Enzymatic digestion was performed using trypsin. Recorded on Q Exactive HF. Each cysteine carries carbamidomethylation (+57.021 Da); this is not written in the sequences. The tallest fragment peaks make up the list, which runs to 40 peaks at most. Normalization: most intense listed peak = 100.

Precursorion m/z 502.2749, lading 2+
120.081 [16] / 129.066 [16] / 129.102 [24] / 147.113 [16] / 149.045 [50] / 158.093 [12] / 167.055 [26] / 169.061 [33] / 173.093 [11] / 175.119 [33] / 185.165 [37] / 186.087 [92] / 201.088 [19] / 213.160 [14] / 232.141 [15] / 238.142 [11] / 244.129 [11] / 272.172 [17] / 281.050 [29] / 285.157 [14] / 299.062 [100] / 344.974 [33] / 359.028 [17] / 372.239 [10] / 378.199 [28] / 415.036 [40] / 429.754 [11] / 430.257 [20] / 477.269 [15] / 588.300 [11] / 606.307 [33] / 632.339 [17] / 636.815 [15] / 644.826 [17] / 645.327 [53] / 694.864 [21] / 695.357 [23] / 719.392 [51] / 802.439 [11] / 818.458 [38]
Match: GQVLEVSGSK, probability 99%
Modified residues: none
Molecular formula: C42H74N12O16
Monoisotopic mass: 1002.5346 Da
Precursor error: +0.7 ppm
Share of listed intensity explained: 36%
Backbone bonds with an ion: 6 of 9
Stretches of unproven order: G1-Q2, S7-S9
Explained peaks: 129.102 y1-H2O, 147.113 y1, 158.093 a2, 169.061 b2-NH3, 186.087 b2, 244.129 int. VSG, 285.157 b3, 378.199 y4, 477.269 y5, 588.300 y6-H2O, 606.307 y6, 719.392 y7, 818.458 y8